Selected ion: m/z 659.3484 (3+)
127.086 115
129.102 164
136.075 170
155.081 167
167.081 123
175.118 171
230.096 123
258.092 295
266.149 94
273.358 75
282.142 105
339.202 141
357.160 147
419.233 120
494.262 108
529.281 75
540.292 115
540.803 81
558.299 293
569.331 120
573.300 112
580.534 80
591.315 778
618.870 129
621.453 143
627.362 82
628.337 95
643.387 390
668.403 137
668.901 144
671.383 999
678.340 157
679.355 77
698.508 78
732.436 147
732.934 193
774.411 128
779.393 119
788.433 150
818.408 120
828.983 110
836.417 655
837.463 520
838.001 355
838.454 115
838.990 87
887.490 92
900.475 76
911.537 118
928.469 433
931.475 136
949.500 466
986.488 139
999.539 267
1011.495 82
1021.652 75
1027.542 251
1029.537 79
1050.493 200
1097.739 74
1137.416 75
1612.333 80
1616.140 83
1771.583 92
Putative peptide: RGATATLPC[Carbamidomethyl]VLGTSPPSYK, 99%
Mass error: +1.9 ppm | Backbone bonds with an ion: 9 of 18 | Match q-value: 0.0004 | Source protein: Hyaluronan and proteoglycan link protein 2 (Hapln2, Q9ESM3) | Protein's organism: Mus musculus | Neutral mass: 1975.023 Da | Order taken from the database: R1-T6, P8-C9, P16-K19
Matched peaks: b7 671.38, y5 591.32, y8 836.42, y9 949.50, b9 928.47, a7 643.39, PC[Carbamidomethyl] internal 258.09, b6 558.30, a10 999.54, b10 1027.54, immonium Y 136.08, y1-H2O 129.10, y6 678.34, PC[Carbamidomethyl]V internal 357.16, PC[Carbamidomethyl]-CO internal 230.10, y8-H2O 818.41, y7 779.39, b6-H2O 540.29, y5-H2O 573.30, y4 494.26, a9 900.48

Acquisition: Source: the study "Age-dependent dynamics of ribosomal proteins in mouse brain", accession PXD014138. Species: Mus musculus. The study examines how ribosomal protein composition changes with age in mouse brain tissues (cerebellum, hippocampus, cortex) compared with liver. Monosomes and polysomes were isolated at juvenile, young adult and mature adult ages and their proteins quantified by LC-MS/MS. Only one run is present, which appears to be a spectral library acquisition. Sample details: strain: CD-1 IGS. Digestion protease: trypsin. These spectra were measured on Orbitrap Fusion.